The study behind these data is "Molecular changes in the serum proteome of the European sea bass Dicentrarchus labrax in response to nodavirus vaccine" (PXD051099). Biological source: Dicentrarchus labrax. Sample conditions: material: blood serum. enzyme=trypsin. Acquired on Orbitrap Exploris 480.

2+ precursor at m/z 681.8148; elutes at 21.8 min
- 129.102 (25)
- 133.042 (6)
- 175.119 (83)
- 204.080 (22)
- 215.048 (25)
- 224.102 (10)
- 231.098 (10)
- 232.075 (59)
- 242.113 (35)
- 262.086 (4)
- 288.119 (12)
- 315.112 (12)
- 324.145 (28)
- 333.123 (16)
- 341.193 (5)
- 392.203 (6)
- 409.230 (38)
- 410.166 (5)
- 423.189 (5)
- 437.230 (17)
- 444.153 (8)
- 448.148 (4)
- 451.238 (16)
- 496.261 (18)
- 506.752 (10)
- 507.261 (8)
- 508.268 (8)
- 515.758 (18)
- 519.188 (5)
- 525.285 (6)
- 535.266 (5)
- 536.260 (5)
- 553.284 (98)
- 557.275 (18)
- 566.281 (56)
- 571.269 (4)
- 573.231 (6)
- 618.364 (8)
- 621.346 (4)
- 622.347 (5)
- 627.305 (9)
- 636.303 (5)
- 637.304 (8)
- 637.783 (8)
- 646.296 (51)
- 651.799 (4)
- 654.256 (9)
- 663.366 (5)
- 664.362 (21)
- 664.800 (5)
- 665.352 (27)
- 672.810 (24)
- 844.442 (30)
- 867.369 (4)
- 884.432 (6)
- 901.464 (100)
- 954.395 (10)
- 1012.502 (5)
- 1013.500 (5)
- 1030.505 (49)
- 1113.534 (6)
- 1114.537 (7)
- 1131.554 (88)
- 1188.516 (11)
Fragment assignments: y1 175.12, y3 409.23, y4 496.26, y5 553.28, y6++ 341.19, y7 844.44, y8 901.46, y8++ 451.24, y9 1030.51, y9++ 515.76, y10 1131.55, y10++ 566.28, y11++ 646.30, b2 232.08, b3 333.12, b5 519.19, b8 867.37, b9 954.40, b11 1188.52, y3-NH3 392.20, y5-NH3 536.26, y6-H2O 663.37, y8-NH3 884.43, y9-H2O 1012.50, y9-H2O++ 506.75, y10-H2O 1113.53, y10-NH3 1114.54, y10-H2O++ 557.28, y11-NH3++ 637.78, b3-H2O 315.11, b4-H2O 444.15, a2 204.08, precursor-H2O++ 672.81, internal GSP-H2O 224.10, internal TE 231.10, internal GSP 242.11, internal C[Carbamidomethyl]T 262.09, internal TEG 288.12, internal C[Carbamidomethyl]TEG 448.15, imm C(cam) 133.04, y9-H2O isotope 1013.50
Proposed peptides:
1. AC[Carbamidomethyl]TEGYKGSPHR (99%)
Modifications: carbamidomethylation on C2
Molecular formula: C56H87N19O19S
Calculated mass: 1361.6146 Da
Bonds covered: 10 of 11
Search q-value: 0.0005
Protein match: Sushi domain-containing protein (A0A8C4NNZ1)
Protein positions: 528-539
Organism: Dicentrarchus labrax
Peptide ends: one end was not made by the enzyme
Order not fixed by the main ion series: P10-H11